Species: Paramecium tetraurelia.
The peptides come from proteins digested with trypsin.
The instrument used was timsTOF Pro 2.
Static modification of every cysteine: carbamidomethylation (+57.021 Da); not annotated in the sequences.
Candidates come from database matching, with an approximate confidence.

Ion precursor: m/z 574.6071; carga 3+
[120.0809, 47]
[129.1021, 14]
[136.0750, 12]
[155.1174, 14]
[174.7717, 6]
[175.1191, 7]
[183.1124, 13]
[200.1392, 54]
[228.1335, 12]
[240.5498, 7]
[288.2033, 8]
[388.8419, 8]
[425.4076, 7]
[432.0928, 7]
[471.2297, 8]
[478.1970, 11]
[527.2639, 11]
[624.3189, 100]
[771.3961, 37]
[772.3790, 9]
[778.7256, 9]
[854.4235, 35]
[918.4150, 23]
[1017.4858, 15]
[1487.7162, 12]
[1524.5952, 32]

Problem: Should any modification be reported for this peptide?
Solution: Yes, this peptide carries oxidation on M8.

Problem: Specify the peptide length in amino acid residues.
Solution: The peptide has 15 residues.

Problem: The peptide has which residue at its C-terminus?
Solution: Arginine [R].

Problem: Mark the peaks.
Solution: 624.32 -> y6, 200.14 -> a2, 120.08 -> immonium F, 771.40 -> y7, 854.42 -> y8-64, 918.42 -> y8, 1017.49 -> y9, 228.13 -> b2, 527.26 -> y5, 175.12 -> y1

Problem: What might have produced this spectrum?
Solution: NLDSQFVM(+15.99)FPSGHAR (99%)